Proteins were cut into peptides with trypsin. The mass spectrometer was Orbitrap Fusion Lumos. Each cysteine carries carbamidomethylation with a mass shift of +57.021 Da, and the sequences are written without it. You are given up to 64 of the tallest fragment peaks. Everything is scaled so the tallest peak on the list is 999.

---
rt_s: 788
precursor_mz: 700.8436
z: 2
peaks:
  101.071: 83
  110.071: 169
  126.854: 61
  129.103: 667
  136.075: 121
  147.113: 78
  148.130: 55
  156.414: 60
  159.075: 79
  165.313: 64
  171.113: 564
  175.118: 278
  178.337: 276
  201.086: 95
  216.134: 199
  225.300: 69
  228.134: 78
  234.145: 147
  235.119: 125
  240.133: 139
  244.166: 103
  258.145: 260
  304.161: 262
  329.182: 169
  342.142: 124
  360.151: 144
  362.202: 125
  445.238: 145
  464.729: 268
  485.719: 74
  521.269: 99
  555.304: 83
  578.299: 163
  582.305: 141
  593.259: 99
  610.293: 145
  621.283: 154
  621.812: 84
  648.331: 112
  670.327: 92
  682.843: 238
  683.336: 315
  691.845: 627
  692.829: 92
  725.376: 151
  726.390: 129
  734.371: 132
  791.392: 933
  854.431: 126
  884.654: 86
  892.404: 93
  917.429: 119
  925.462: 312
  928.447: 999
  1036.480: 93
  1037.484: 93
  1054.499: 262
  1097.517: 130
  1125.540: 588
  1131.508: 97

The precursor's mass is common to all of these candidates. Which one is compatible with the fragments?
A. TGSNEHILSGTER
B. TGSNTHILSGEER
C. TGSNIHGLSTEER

Candidate C, TGSNIHGLSTEER. The b and y ions that match come to 8 for A, 8 for B and 14 for C.

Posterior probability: 0.99
Ion assignments:
| m/z | ion |
|---|---|
| 928.45 | y8 |
| 791.39 | y7 |
| 691.85 | prec-18^2 |
| 171.11 | internal GL |
| 175.12 | y1 |
| 464.73 | y8^2 |
| 304.16 | y2 |
| 258.15 | internal GLS |
| 110.07 | immonium H |
| 578.30 | y10^2 |
| 621.28 | y5 |
| 610.29 | b6 |
| 360.15 | b4 |
| 240.13 | internal GLS-18 |
| 734.37 | y6 |
| 1097.52 | b11 |
| 342.14 | b4-18 |
| 593.26 | b6-17 |
| 521.27 | y9^2 |
| 621.81 | y11^2 |
| 159.08 | b2 |
| 228.13 | internal NI |